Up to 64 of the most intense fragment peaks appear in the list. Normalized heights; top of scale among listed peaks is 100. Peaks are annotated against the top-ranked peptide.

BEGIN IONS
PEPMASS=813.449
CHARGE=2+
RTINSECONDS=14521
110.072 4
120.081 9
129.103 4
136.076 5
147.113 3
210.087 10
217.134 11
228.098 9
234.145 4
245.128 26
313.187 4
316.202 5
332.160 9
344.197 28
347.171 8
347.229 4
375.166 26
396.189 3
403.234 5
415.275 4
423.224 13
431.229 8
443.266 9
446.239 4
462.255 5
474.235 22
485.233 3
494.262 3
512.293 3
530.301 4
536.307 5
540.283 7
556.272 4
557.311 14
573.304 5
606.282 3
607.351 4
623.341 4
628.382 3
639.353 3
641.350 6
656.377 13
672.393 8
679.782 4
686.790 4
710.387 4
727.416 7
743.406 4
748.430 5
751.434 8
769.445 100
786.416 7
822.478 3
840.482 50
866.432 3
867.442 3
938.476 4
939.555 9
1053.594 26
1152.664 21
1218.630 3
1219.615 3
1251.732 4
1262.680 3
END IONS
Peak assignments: 147.113 y1; 234.145 y2; 347.229 y3; 462.255 y4; 672.393 y6; 769.445 y7; 840.482 y8; 939.555 y9; 1053.594 y10; 1152.664 y11; 1251.732 y12; 748.430 y14 2+; 228.098 b2; 375.166 b3; 474.235 b4; 573.304 b5; 786.416 b7; 129.103 y1-H2O; 751.434 y7-H2O; 822.478 y8-H2O; 210.087 b2-H2O; 347.171 a3; 446.239 a4; 217.134 int(PF-CO); 245.128 int(PF); 313.187 int(VVN); 344.197 int(PFV); 423.224 int(PPLD); 443.266 int(PFVV); 536.307 int(PPLDL); 557.311 int(PFVVN); 623.341 int(PPLDLS); 656.377 int(PFVVNV); 120.081 immonium F
Shortlist:
  (+43.01)-SPFVVNVAPPLDLSK - very strong, 99%
Mods: carbamylation on the N-terminus
Chemical formula: C75H120N18O22
Share of listed intensity explained: 79%
Backbone bonds with an ion: 13 of 14
Organism: Homo sapiens
Observed mass: 1624.883 Da
Residues the ladder does not order: P10-L11

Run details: Species of origin: Homo sapiens. Conditions of this sample: material: cell line; strain: KURAMOCHI. For digestion, trypsin was used. The fragments were produced by HCD.